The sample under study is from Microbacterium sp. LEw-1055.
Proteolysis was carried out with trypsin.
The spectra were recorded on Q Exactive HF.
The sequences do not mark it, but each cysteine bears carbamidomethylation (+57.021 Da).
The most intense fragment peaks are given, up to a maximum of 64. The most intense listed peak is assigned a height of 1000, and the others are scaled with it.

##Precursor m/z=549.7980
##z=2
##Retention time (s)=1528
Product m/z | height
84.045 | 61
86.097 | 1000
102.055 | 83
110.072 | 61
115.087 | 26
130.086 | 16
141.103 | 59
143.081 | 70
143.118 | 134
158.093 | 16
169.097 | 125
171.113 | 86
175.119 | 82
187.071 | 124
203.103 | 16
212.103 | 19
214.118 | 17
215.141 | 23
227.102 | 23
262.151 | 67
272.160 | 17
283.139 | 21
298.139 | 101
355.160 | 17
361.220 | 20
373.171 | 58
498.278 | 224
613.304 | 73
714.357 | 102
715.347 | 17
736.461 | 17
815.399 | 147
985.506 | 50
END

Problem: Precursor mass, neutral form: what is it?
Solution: It comes to 1097.581 Da, via (m/z − 1.00728) × 2.

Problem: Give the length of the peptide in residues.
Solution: It has 10 residues.

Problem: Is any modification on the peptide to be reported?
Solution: Modifications to report: none.

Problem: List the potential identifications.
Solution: LGITTDHVSR - almost certain, 99%

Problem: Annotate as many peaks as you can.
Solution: 175.12 y1+ | 262.15 y2+ | 361.22 y3+ | 498.28 y4+ | 613.30 y5+ | 714.36 y6+ | 815.40 y7+ | 985.51 y9+ | 171.11 b2+ | 158.09 y1-NH3+ | 143.12 a2+ | 203.10 int. TT | 215.14 int. IT | 272.16 int. GIT | 86.10 immonium L/I | 110.07 immonium H